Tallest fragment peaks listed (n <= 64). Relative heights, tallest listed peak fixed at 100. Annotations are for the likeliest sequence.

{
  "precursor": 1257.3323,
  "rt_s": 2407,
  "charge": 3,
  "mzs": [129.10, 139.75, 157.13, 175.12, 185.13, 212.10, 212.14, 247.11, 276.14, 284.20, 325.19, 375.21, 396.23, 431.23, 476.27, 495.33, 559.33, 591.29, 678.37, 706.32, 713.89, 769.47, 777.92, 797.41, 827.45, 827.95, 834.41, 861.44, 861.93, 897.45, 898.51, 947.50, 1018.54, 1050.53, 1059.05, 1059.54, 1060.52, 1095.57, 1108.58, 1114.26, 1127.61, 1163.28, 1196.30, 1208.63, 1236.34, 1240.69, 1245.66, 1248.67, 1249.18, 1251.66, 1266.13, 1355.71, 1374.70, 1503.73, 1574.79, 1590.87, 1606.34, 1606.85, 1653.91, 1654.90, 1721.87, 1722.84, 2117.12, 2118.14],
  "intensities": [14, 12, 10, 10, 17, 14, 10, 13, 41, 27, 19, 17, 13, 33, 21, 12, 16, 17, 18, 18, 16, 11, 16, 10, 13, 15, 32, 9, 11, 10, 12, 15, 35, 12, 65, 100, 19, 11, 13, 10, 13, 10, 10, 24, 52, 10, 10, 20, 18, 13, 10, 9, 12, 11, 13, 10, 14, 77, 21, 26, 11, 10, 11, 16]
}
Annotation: y1 (175.12), y4 (476.27), y5 (591.29), y6 (706.32), y7 (834.41), y8 (947.50), y9 (1018.54), y11 (1245.66), y12 (1374.70), y13 (1503.73), y14 (1574.79), y15 (1721.87), y15^2+ (861.44), y19^2+ (1059.05), y20^2+ (1108.58), y29^2+ (1606.34), b2 (185.13), b3 (284.20), b4 (431.23), b5 (559.33), b7 (769.47), b8 (898.51), b10 (1127.61), b11 (1240.69), b12 (1355.71), b12^2+ (678.37), b13^2+ (713.89), b14^2+ (777.92), b15 (1653.91), b15^2+ (827.45), y19-17^2+ (1050.53), a2 (157.13), p-17^3+ (1251.66), internal-PN (212.10), internal-VM[+15.9949] (247.11), internal-M[+15.9949]K (276.14), internal-QVP (325.19), internal-VM[+15.9949]K (375.21), internal-AQVP (396.23), b15^2+ isotope (827.95), y15^2+ isotope (861.93), b15 isotope (1654.90)
Interpretation: ALVM[+15.9949]KPIETQLDAQVPNLAFAEENIAIKDDLMGR, secure
Chemical formula: C165H273N43O53S2
Calculated mass: 3768.9430 Da
Mass error: +8.5 ppm
Explained intensity: 61%
Bonds covered: 24 of 33
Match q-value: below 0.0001
Organism: Nitratidesulfovibrio vulgaris
Precursor neutral mass: 3768.975 Da
Stretches of unproven order: A1-L2, P6-I7, T9-Q10, P16-A19, N24-I25, L31-G33

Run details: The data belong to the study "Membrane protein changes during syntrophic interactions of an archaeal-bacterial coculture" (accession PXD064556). Species listed for the study: Nitratidesulfovibrio vulgaris str. Hildenborough and Methanococcus maripaludis S2. Sample details: material: whole cells; medium: CCMA medium, anaerobic, 37 °C; time: stationary phase. Protease used: trypsin. The instrument in this experiment was Orbitrap Exploris 480; ions were fragmented by HCD.